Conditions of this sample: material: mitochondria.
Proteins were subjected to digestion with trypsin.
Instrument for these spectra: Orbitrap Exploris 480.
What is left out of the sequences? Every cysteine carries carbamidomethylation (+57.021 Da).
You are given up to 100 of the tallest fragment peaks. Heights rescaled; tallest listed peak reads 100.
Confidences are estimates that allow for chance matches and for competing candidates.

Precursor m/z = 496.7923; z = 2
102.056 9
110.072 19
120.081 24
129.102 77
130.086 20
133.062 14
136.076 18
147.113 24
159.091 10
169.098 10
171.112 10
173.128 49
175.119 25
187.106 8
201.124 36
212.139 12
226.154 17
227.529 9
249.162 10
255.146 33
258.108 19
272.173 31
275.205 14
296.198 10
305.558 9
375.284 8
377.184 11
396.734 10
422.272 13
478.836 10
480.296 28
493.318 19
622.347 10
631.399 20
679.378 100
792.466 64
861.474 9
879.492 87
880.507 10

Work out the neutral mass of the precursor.
(m/z − 1.00728) × 2 = 991.570 Da.

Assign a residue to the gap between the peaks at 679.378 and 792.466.
gap=113.088; residue=leucine or isoleucine (L/I); residue mass=113.084

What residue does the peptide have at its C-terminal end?
Lysine, written K.

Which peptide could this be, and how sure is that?
LSLGEAFKK
Certainty: almost certain

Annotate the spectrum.
imm E at 102.06 | imm F at 120.08 | y(1)-H2O+ at 129.10 | y(1)-NH3+ at 130.09 | y(1)+ at 147.11 | internal-LG at 171.11 | a(2)+ at 173.13 | b(2)+ at 201.12 | internal-GEA at 258.11 | y(2)+ at 275.21 | b(3)-H2O+ at 296.20 | y(7)++ at 396.73 | y(3)+ at 422.27 | y(4)+ at 493.32 | y(5)+ at 622.35 | y(6)+ at 679.38 | y(7)+ at 792.47 | y(8)-H2O+ at 861.47 | y(8)+ at 879.49

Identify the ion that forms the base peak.
The peak at m/z 679.378 is the ion y(6)+, which here means the last 6 residues (GEAFKK), charge 1+.

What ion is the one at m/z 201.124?
Ion b(2)+ is the peak at m/z 201.124: the first 2 residues (LS), charge 1+.

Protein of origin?
Cytochrome b-c1 complex subunit 1, mitochondrial (COR1, P07256), residues 401 to 409.

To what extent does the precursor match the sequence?
The calculated m/z is 496.7924, so the error is -0.2 ppm.